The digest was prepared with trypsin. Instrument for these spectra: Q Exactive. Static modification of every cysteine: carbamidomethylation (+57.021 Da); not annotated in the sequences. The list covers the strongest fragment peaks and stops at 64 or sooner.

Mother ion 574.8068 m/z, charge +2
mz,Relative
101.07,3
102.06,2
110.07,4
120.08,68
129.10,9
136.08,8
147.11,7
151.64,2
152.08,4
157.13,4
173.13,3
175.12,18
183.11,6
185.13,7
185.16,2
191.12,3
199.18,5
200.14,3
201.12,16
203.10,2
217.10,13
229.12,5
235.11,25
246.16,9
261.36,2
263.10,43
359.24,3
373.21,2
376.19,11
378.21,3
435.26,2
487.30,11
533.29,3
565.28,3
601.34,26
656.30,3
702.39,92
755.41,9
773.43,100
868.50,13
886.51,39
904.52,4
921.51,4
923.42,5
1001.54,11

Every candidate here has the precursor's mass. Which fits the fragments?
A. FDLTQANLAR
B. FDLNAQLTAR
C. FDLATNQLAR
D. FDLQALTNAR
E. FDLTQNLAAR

Select C (FDLATNQLAR).

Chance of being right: 0.99
Interpreted peaks:
m/z 773.43: y7
m/z 702.39: y6
m/z 120.08: imm(F)
m/z 263.10: b2
m/z 886.51: y8
m/z 601.34: y5
m/z 235.11: a2
m/z 175.12: y1
m/z 201.12: internal DL-CO
m/z 868.50: y8-H2O
m/z 376.19: b3
m/z 1001.54: y9
m/z 487.30: y4
m/z 246.16: y2
m/z 755.41: y7-H2O
m/z 185.13: internal LA
m/z 229.12: internal DL
m/z 157.13: internal LA-CO
m/z 359.24: y3
m/z 101.07: imm(Q)
m/z 378.21: y7-H2O²⁺